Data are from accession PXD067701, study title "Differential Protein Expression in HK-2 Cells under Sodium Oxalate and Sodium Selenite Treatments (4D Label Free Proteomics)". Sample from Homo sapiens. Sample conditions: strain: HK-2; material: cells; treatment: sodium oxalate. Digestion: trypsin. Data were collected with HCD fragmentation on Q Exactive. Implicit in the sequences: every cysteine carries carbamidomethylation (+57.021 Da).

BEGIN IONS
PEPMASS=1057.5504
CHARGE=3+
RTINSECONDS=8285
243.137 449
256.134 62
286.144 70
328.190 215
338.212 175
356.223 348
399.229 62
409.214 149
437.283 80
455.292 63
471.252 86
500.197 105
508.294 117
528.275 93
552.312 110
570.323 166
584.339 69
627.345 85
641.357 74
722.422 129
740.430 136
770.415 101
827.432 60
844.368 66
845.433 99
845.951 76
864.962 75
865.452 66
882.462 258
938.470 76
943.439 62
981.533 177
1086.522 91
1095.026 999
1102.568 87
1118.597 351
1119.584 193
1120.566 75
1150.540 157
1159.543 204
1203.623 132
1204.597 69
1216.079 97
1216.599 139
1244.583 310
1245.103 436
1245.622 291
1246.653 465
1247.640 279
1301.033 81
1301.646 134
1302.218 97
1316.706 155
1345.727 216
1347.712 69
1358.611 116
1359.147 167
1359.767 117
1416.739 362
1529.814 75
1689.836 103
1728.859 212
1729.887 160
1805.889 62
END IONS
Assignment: EILVDLGLEPSEADCIAVQHVCTIVSFR
Est. probability: 99%
Modifications: only the fixed ones
Mass error: +15.9 ppm
Intensity explained: 62%
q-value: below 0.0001
Protein match: Hexokinase HKDC1 (HKDC1, Q2TB90)
Observed mass: 3169.629 Da
Annotated peaks:
* 1095.026 = y19 2+
* 1246.653 = y10
* 243.137 = b2
* 1416.739 = y12
* 1118.597 = y9
* 356.223 = b3
* 1244.583 = y22 2+
* 882.462 = y7
* 1345.727 = y11
* 328.190 = internal-LVD
* 1159.543 = y20 2+
* 981.533 = y8
* 338.212 = b3-H2O
* 570.323 = b5
* 1150.540 = y20-H2O 2+
* 409.214 = y3
* 1216.599 = b22-NH3 2+
* 740.430 = b7
* 722.422 = y6
* 508.294 = y4
* 552.312 = b5-H2O
* 1689.836 = y14
* 845.433 = y14 2+
* 1216.079 = y21 2+
* 1086.522 = b20-H2O 2+
* 437.283 = b4-H2O
* 938.470 = y16 2+
* 1529.814 = y13
* 286.144 = internal-DLG
* 455.292 = b4
* 399.229 = internal-DLGL